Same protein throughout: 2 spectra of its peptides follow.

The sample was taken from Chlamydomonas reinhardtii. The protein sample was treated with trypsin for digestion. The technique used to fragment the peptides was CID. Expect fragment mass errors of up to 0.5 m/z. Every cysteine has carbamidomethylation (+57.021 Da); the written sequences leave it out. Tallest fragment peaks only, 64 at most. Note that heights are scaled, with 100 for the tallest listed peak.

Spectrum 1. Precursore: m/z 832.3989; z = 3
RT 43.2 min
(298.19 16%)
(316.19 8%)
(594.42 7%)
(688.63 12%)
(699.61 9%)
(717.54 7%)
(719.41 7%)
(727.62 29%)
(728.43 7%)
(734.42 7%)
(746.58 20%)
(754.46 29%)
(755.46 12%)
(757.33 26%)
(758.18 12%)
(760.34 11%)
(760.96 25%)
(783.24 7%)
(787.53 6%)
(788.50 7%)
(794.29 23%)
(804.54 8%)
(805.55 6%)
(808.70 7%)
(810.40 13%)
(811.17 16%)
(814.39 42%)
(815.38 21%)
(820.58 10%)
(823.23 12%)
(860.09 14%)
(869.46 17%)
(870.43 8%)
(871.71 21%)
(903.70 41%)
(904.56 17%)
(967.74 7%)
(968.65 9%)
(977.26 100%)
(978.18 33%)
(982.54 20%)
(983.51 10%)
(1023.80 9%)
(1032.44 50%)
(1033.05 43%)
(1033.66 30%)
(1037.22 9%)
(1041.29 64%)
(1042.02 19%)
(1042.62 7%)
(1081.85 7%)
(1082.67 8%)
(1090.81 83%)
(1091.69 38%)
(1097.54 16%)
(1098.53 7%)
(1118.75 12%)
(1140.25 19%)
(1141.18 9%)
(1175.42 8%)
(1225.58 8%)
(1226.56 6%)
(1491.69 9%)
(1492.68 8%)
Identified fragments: y6 = 594.42, y7 +C = 754.46, y8 +D = 869.46, y9 +L = 982.54, y10 +D = 1097.54, y11 +Q = 1225.58, y13 +HE = 1491.69, y13 2+ = 746.58, y14 2+ +K = 810.40, y15 2+ +V = 860.09, y16 2+ +S = 903.70, y17 2+ +F = 977.26, y18 2+ +Q = 1041.29, y19 2+ +V = 1090.81, y19 3+ = 727.62, y20 2+ +V = 1140.25, y21 3+ +T = 794.29, b3 +DTV = 316.19, b13 2+ = 757.33, b14 2+ +L = 814.39, b15 2+ +D = 871.71, b19 2+ = 1037.22, b20 2+ +Y = 1118.75, b21 2+ +I = 1175.42, y7 isotope = 755.46, y8 isotope = 870.43, y9 isotope = 983.51, y10 isotope = 1098.53, y11 isotope = 1226.56, y13 isotope = 1492.68
Possible peptides: {"DTVVQFSVKHEQDLDCGGGYIK": "high, 99%"}

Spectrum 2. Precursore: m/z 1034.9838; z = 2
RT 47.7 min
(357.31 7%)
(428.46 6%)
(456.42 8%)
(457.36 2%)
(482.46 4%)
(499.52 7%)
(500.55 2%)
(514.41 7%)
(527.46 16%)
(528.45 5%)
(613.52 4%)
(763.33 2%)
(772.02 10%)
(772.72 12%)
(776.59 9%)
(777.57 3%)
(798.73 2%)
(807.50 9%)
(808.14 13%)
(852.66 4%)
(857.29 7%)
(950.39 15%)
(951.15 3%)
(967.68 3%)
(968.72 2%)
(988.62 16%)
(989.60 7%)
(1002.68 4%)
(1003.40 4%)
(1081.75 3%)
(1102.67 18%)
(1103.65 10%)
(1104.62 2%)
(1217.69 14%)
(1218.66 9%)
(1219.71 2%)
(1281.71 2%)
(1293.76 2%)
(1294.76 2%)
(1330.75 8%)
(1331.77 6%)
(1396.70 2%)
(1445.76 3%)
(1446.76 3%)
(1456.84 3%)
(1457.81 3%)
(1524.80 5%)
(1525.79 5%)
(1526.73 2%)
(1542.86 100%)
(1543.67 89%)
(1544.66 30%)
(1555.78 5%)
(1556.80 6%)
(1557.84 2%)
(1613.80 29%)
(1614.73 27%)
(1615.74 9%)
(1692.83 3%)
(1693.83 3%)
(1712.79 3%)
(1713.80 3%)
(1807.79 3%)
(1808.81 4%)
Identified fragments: y4 = 514.41, y5 +V = 613.52, y6 +Y = 776.59, y8 +PD = 988.62, y9 +N = 1102.67, y10 +D = 1217.69, y11 +I = 1330.75, y12 +D = 1445.76, y13 +P = 1542.86, y13 2+ = 772.02, y14 +A = 1613.80, y14 2+ = 807.50, y15 2+ +V = 857.29, y16 2+ +W = 950.39, b3 +GIW = 357.31, b4 +V = 456.42, b5 +A = 527.46, b8 +PDI = 852.66, b9 +D = 967.68, b10 +N = 1081.75, b12 +PD = 1293.76, b13 +Y = 1456.84, b14 +V = 1555.78, b15 +H = 1692.83, y13-H2O = 1524.80, y13-NH3 = 1525.79, a4 = 428.46, a5 = 499.52, b4 isotope = 457.36, b5 isotope = 528.45, y6 isotope = 777.57, b9 isotope = 968.72, y8 isotope = 989.60, y9 isotope = 1103.65, y10 isotope = 1218.66, b12 isotope = 1294.76, y11 isotope = 1331.77, y12 isotope = 1446.76, b13 isotope = 1457.81, y13-NH3 isotope = 1526.73, y13 isotope = 1543.67, b14 isotope = 1556.80, y14 isotope = 1614.73, b15 isotope = 1693.83
Possible peptides: {"GIWVAPDIDNPDYVHDDK": "high, 99%"}

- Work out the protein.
  Calreticulin (Q9STD3).

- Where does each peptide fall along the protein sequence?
  DTVVQFSVKHEQDLDCGGGYIK (91-112), GIWVAPDIDNPDYVHDDK (291-308).

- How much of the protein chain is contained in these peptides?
  Coverage: 40 of 420 residues, 10%.